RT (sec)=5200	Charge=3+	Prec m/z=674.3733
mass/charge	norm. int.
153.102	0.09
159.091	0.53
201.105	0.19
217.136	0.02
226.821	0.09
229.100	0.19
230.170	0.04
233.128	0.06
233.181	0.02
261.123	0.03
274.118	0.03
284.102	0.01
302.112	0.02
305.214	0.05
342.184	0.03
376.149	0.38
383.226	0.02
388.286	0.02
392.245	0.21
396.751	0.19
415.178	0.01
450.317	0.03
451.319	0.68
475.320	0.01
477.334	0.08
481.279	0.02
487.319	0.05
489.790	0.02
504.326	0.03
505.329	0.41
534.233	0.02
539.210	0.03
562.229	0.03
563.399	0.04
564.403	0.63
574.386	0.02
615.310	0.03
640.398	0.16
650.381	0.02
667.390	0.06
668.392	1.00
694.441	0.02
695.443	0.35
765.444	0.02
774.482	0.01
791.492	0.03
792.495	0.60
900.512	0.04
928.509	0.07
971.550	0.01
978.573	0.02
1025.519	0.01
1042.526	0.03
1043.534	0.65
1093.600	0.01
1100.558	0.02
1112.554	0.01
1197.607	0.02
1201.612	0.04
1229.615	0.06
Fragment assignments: 451.319: y1; 564.403: y2; 695.443: y3; 792.495: y4; 396.751: y4++; 978.573: y5; 489.790: y5++; 1093.600: y6; 392.245: b1; 505.329: b2; 668.392: b3; 765.444: b4; 928.509: b5; 1043.534: b6; 1229.615: b7; 774.482: y4-H2O; 481.279: y5-NH3++; 487.319: b2-H2O; 650.381: b3-H2O; 1025.519: b6-H2O; 477.334: a2; 640.398: a3; 900.512: a5; 1201.612: a7; 201.105: internal-PM-CO; 229.100: internal-PM; 233.128: internal-YP-CO; 261.123: internal-YP; 274.118: internal-DW-CO; 302.112: internal-DW; 342.184: internal-PMI; 376.149: internal-PYD; 415.178: internal-WPM; 539.210: internal-YPYD; 562.229: internal-PYDW; 159.091: immonium W; 305.214: whole tag
Interpretation: [+304.2071]-SIYPYDWPMIK[+304.2071]
Chance of being right: 0.99
Modified residues: a TMTpro tag on the N-terminus and a TMTpro tag on K11; Molecular formula: C85[13C]14H147N15[15N]4O23S; Matched intensity: 91%; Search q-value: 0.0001; Protein match: 3-methyl-2-oxobutanoate dehydrogenase (2-methylpropanoyl-transferring) (Bd0974, Q6MP89); Position in protein: 260-270; Organism: Bdellovibrio bacteriovorus; Neutral mass: 2020.098 Da

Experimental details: Sample organism: Bdellovibrio bacteriovorus HD100. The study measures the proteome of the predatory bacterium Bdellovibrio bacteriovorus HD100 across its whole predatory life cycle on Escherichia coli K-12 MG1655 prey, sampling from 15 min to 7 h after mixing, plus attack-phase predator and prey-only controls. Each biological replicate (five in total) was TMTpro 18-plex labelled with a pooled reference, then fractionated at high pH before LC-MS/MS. Sample conditions: strain: HD100 and K-12 MG1655; material: cell pellet; genotype: wild type; medium: Ca/HEPES buffer. Enzyme: trypsin. Instrument | Orbitrap Fusion Lumos.